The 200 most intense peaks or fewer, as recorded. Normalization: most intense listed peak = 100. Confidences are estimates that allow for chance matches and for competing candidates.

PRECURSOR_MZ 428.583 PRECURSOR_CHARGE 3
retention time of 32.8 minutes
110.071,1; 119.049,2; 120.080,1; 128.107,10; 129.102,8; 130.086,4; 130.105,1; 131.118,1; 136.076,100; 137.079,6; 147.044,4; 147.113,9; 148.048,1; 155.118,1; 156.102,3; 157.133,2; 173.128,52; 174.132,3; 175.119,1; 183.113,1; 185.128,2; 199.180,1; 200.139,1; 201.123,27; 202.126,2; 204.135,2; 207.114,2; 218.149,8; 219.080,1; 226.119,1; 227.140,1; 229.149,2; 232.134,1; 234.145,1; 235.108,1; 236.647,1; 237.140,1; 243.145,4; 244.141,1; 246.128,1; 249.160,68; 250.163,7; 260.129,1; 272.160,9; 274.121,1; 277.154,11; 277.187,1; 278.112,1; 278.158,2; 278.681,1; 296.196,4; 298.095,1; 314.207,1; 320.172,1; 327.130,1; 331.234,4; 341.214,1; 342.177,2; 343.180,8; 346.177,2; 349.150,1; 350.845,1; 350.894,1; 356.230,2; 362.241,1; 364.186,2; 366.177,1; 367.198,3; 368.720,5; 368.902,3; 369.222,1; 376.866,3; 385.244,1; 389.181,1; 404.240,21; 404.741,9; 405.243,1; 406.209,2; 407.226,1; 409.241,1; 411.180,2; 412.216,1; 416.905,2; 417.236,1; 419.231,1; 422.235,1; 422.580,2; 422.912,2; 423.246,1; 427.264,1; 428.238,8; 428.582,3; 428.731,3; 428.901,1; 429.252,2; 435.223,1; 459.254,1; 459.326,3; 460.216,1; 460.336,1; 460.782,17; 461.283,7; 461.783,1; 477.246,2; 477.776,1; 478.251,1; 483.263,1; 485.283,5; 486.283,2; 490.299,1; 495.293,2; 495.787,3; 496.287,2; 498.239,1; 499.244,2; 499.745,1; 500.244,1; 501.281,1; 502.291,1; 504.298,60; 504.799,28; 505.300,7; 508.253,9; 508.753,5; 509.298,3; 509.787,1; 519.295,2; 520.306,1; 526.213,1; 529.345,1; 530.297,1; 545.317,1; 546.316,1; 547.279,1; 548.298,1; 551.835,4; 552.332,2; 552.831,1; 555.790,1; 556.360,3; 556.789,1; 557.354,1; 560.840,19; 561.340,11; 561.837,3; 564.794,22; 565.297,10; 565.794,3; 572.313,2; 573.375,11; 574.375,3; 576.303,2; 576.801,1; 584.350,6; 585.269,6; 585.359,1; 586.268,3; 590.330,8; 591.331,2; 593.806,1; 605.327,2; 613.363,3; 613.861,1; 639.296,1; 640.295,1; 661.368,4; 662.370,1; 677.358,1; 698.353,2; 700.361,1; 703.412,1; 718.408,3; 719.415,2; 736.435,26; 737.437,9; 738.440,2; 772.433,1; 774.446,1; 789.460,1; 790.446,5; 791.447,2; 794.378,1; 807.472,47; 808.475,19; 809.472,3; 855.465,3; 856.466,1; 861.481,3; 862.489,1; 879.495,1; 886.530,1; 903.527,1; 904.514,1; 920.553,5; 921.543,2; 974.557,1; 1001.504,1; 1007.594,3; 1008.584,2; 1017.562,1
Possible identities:
* YLSLAYNKIAK, 99%
Molecular formula: C61H98N14O16; Calculated monoisotopic mass: 1282.7285 Da; Order not fixed by the main ion series: none
Identified fragments: 147.113 is y1 | 218.149 is y2 | 331.234 is y3 | 459.326 is y4 | 573.375 is y5 | 736.435 is y6 | 368.720 is y6^2 | 807.472 is y7 | 404.240 is y7^2 | 920.553 is y8 | 460.782 is y8^2 | 1007.594 is y9 | 504.298 is y9^2 | 560.840 is y10^2 | 277.154 is b2 | 364.186 is b3 | 129.102 is y1-H2O | 130.086 is y1-NH3 | 200.139 is y2-H2O | 201.123 is y2-NH3 | 314.207 is y3-NH3 | 790.446 is y7-NH3 | 903.527 is y8-NH3 | 495.293 is y9-H2O^2 | 495.787 is y9-NH3^2 | 551.835 is y10-H2O^2 | 346.177 is b3-H2O | 530.297 is b5-H2O | 249.160 is a2 | 422.580 is parent-H2O^3 | 422.912 is parent-NH3^3 | 428.582 is parent^3 | 157.133 is int. LA-CO | 185.128 is int. LA | 207.114 is int. AY-CO | 235.108 is int. AY | 243.145 is int. NK | 272.160 is int. SLA | 278.112 is int. YN | 349.150 is int. AYN | 356.230 is int. NKI | 385.244 is int. LSLA | 406.209 is int. YNK | 427.264 is int. NKIA | 435.223 is int. SLAY | 477.246 is int. AYNK | 519.295 is int. YNKI | 136.076 is Imm-Y | 130.105 is y1-H2O 13C | 137.079 is Imm-Y 13C | 202.126 is y2-NH3 13C | 250.163 is a2 13C | 278.158 is b2 13C | 369.222 is y6^2 13C | 404.741 is y7^2 13C | 405.243 is y7^2 13C2 | 423.246 is parent-NH3^3 13C | 461.283 is y8^2 13C | 461.783 is y8^2 13C2 | 478.251 is int. AYNK 13C | 496.287 is y9-NH3^2 13C | 504.799 is y9^2 13C | 505.300 is y9^2 13C2 | 552.332 is y10-H2O^2 13C | 552.831 is y10-H2O^2 13C2 | 561.340 is y10^2 13C | 561.837 is y10^2 13C2 | 574.375 is y5 13C | 737.437 is y6 13C | 738.440 is y6 13C2 | 791.447 is y7-NH3 13C | 808.475 is y7 13C | 809.472 is y7 13C2

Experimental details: Sample details: run type: standard. Fragment ions were generated by HCD. The sample consists of synthetic peptides.